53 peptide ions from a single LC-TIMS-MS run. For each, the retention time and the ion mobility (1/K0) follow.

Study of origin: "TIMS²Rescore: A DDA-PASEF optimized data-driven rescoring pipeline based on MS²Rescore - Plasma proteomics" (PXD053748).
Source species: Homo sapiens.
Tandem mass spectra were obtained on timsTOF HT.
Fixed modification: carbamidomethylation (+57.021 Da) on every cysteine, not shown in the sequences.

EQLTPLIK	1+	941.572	22.8	1.088
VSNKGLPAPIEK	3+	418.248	16.2	0.723
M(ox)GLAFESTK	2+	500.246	18.2	0.822
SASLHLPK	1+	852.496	15.8	1.094
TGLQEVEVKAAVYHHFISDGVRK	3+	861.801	23.8	1.062
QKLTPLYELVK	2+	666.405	26.1	0.982
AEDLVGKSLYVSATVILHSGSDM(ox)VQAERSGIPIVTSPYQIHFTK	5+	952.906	31.7	1.149
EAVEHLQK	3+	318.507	9.2	0.682
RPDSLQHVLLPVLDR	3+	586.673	28.1	0.865
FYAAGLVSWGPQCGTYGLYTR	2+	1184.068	31.8	1.239
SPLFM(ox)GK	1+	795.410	16.4	0.921
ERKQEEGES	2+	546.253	1.4	0.808
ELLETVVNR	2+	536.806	22.7	0.871
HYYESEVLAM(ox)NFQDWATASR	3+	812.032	29.7	0.919
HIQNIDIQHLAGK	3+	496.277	20.0	0.788
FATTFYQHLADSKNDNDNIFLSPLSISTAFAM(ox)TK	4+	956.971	32.4	0.960
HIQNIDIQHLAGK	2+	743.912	20.0	0.996
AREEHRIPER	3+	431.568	7.4	0.762
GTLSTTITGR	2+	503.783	17.2	0.844
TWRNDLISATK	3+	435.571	19.9	0.756
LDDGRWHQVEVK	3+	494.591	16.2	0.794
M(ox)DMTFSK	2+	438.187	14.6	0.750
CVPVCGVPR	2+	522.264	17.1	0.839
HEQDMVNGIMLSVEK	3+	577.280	26.5	0.858
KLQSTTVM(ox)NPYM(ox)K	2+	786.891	14.1	1.027
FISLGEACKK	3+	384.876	18.1	0.756
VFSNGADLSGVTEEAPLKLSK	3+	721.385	27.0	0.987
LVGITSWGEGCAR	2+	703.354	25.6	0.986
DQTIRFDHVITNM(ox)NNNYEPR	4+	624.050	22.2	0.937
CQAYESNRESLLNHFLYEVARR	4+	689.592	28.9	0.880
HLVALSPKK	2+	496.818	12.0	0.851
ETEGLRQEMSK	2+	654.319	12.0	0.918
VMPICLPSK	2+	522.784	24.8	0.839
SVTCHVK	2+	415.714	6.5	0.793
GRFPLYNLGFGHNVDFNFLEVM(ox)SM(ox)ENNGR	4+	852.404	31.8	1.040
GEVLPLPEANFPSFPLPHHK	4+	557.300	31.3	0.820
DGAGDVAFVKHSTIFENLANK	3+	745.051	26.9	0.961
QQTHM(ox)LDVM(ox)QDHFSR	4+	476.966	14.6	0.803
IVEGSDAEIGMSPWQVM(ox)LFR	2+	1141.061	32.3	1.214
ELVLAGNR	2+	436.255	17.4	0.789
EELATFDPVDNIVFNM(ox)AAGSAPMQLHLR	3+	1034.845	32.2	1.085
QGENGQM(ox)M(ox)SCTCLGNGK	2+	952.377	10.7	1.073
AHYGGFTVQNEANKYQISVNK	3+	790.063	20.9	0.925
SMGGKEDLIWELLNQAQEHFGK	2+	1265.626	32.5	1.263
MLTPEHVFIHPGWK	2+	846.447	25.4	1.090
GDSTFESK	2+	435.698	9.3	0.750
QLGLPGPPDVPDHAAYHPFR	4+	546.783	25.8	0.868
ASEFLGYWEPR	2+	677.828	29.0	0.954
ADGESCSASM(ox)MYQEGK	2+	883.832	13.5	1.017
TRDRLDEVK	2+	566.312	9.3	0.857
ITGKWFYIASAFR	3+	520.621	30.8	0.776
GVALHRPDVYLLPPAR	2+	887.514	24.4	1.122
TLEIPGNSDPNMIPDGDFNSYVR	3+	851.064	30.7	0.951